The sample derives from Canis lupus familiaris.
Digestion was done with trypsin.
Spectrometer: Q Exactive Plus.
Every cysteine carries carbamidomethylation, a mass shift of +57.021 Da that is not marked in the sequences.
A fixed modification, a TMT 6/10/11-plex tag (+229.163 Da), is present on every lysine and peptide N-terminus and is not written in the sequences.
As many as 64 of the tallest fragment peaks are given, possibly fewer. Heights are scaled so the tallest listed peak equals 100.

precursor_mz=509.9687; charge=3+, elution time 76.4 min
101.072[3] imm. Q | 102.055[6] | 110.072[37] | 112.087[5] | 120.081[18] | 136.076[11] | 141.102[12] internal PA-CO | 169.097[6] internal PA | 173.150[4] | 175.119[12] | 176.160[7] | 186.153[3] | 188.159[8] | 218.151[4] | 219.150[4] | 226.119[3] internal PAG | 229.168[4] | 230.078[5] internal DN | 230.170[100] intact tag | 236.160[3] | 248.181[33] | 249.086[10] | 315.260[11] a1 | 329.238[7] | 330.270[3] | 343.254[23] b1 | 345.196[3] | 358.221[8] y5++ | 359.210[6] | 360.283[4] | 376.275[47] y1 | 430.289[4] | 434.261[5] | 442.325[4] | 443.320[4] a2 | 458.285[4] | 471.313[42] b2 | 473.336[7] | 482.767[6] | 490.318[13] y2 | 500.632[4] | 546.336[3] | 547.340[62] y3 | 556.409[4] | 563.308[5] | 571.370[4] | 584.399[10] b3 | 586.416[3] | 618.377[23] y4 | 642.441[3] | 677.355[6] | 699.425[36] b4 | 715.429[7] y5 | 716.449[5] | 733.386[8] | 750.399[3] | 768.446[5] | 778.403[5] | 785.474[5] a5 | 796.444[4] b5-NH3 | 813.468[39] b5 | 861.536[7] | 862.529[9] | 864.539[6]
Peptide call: LQLDNPAGNK
Confidence: almost certain
Alternatives: none
Chemical formula: C61[13C]8H116N16[15N]2O20; Monoisotopic mass: 1526.8822 Da; Precursor mass error: +1.3 ppm; Matched intensity: 60%; Cleavages seen: 9 of 9; Neutral mass: 1526.884 Da